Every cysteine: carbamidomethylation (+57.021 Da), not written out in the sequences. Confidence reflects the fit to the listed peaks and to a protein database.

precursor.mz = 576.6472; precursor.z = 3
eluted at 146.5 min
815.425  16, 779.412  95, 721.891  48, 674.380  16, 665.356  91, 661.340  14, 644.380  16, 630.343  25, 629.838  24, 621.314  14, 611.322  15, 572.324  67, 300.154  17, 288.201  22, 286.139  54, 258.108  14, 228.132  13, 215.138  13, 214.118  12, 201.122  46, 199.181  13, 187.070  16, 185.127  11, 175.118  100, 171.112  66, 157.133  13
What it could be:
1) VADLADAATLELRVDR | 90%
Modified residues: none | Theoretical neutral mass: 1726.9214 Da | Intensity explained: 77% | Bond coverage: 6 of 15 | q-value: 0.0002 | Species: Ruegeria pomeroyi | Measured neutral mass: 1726.920 Da | Residues whose order the peaks leave open: V1-A2, A7-D15
Explained peaks: 175.118 -> y1, 572.324 -> y10^2, 629.838 -> y11^2, 665.356 -> y12^2, 721.891 -> y13^2, 779.412 -> y14^2, 171.112 -> b2, 286.139 -> b3, 157.133 -> LA-CO internal, 185.127 -> LA internal, 187.070 -> AD internal, 215.138 -> TL internal, 258.108 -> ADA internal, 300.154 -> ADL internal, 630.343 -> y11^2 13C

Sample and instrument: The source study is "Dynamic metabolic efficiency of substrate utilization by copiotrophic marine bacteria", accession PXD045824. Organisms in this study: Alteromonas macleodii and Ruegeria pomeroyi DSS-3. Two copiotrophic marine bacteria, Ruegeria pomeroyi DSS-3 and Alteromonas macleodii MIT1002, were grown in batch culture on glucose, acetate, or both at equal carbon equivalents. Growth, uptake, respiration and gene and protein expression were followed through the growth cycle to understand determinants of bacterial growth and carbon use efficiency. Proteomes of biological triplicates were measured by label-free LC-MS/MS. Sample details: strain: DSS-3; material: cells; medium: glucose + acetate. Enzyme: trypsin. MS instrument: Orbitrap Fusion.